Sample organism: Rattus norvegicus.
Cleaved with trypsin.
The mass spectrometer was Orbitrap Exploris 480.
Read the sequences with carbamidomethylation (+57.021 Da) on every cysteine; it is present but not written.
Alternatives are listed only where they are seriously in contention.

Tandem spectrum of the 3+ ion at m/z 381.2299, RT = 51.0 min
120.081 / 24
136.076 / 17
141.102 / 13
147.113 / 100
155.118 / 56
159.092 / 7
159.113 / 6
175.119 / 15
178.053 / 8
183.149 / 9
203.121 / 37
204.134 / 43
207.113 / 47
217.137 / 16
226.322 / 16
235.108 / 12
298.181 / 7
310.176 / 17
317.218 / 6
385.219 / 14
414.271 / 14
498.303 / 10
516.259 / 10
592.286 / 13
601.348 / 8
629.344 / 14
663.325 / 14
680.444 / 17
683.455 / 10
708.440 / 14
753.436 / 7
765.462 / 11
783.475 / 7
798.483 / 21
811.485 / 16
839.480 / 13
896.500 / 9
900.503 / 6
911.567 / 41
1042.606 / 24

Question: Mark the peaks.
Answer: y1 +K at 147.113 | y2 +G at 204.134 | y3 +L at 317.218 | y3 2+ at 159.113 | y4 +P at 414.271 | y6 +RI at 683.455 | y7 +D at 798.483 | y8 +L at 911.567 | y9 +M at 1042.606 | a2 at 203.121 | internal-LDR at 385.219 | internal-LDRI at 498.303 | internal-MLDR at 516.259

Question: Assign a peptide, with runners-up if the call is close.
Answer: VMLDRIPLGK, probability 0.99